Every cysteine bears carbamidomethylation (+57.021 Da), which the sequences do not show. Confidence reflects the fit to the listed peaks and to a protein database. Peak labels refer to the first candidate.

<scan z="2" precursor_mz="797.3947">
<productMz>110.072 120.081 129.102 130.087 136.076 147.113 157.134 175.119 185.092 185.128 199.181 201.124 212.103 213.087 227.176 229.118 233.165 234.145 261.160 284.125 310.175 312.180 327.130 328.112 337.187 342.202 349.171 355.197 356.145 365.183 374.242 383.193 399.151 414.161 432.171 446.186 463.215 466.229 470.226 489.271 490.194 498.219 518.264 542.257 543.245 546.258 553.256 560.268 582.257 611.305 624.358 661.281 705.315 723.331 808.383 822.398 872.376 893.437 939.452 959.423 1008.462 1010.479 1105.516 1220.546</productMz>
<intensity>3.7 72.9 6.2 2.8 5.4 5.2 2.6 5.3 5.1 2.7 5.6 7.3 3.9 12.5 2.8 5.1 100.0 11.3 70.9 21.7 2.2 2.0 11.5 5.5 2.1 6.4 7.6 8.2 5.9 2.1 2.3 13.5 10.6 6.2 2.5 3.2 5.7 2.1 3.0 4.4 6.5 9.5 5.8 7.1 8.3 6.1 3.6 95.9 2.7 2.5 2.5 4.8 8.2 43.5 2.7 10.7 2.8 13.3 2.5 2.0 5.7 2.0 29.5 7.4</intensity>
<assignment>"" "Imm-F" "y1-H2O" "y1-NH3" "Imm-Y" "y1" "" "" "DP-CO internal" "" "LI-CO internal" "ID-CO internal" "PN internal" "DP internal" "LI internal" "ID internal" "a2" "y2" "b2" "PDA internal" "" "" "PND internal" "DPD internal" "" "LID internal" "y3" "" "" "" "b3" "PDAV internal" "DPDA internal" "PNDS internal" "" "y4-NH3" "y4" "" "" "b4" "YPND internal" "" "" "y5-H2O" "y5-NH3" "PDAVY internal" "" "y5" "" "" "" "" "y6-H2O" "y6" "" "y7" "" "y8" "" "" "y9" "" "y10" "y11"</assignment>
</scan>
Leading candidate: FLIDPDAVYPNDSK, 99%
PTMs: none
Theoretical neutral mass: 1592.7722 Da
Precursor mass error: +1.6 ppm
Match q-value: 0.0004

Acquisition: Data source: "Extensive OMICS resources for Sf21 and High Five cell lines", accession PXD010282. Organisms in this study: Spodoptera frugiperda and Trichoplusia ni. Experimental condition: strain: Sf21; material: cells; extract: tryptic peptides, high pH reversed-phase prefractionated; method: MaxQuant Andromeda peak list, HCD FTMS. Digested with trypsin. These are deconvoluted peaks, so an ion of higher charge, the precursor included, can appear at its 1+ m/z.